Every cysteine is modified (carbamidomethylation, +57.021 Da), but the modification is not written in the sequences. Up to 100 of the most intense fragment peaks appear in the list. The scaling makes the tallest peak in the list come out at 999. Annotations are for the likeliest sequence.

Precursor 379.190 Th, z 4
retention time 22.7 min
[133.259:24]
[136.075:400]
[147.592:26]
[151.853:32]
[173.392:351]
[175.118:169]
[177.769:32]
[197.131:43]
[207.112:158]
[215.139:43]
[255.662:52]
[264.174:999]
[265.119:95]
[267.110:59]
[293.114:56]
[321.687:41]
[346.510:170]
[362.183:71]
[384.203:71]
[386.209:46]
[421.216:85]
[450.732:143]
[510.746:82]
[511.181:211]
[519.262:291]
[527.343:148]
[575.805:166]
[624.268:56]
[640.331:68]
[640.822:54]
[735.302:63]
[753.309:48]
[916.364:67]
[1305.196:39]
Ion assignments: [(175.118, "y1"), (527.343, "y4"), (264.174, "y4²⁺"), (321.687, "y5²⁺"), (386.209, "y6²⁺"), (450.732, "y7²⁺"), (519.262, "y8²⁺"), (346.510, "y8³⁺"), (575.805, "y9²⁺"), (384.203, "y9³⁺"), (640.331, "y10²⁺"), (255.662, "y4-NH3²⁺"), (510.746, "y8-NH3²⁺"), (207.112, "a2"), (197.131, "int(PV)"), (265.119, "int(YE-CO)"), (267.110, "int(HE)"), (293.114, "int(YE)"), (511.181, "int(HEED)"), (136.075, "imm. Y")]
Proposed peptides:
#1 AYEIHEEDPVRR - 99%
Theoretical neutral mass: 1512.7321 Da; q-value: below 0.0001; Protein's organism: Ferrimicrobium acidiphilum; Observed mass: 1512.731 Da; Termini: one end was not made by the enzyme; Stretches of unproven order: A1-Y2, P9-R11

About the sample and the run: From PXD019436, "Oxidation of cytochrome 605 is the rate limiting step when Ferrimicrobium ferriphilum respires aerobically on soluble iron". The material is from Ferrimicrobium acidiphilum DSM 19497. The sample: run type: fraction series; strain: DSM 19497; material: cells; fraction: basic reverse phase fraction 03. Digestion of the proteins employed trypsin. Fragment spectra were generated by HCD and measured on Orbitrap Fusion.